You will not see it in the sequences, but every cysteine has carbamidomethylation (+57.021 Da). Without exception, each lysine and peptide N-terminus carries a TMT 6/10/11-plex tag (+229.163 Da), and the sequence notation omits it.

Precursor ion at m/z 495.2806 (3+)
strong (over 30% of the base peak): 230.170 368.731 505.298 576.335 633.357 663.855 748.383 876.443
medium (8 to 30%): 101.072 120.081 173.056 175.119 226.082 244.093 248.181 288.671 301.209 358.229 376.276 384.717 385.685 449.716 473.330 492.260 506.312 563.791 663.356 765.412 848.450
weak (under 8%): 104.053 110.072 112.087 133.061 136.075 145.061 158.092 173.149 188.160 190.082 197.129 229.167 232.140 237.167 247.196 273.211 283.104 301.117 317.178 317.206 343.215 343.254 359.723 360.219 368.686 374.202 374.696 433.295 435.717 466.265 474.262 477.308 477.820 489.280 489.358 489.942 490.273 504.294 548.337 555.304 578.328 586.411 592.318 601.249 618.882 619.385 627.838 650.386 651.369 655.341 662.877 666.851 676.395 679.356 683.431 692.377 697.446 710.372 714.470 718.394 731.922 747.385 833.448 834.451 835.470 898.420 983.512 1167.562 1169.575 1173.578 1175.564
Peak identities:
y1 +K	376.276
y2 +P	473.330
y2^2	237.167
y3 +I	586.411
y4 +Q	714.470
y7^2 +AGD[Cation:Na]	490.273
y9^2 +GF	592.318
b1 +A	301.209
b2 +G	358.229
b3 +F	505.298
b4 +A	576.335
b5 +G	633.357
b7 +D[Cation:Na]Q	898.420
y4-NH3	697.446
y5-NH3	834.451
a1	273.211
a4	548.337
parent-H2O^3	489.280
imm(Q)	101.072
imm(F)	120.081
intact tag	230.170
Best candidate: AGFAGDQIPK with a sodium ion in place of a proton (+21.982 Da) (unlocalised) (prob. 90%)
Measured neutral mass: 1482.820 Da

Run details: Material from Mus musculus was analysed. The sample: material: brain; tmt mix: wobbler and wild type; fraction: 12. The enzyme used for digestion was trypsin. MS used: Q Exactive.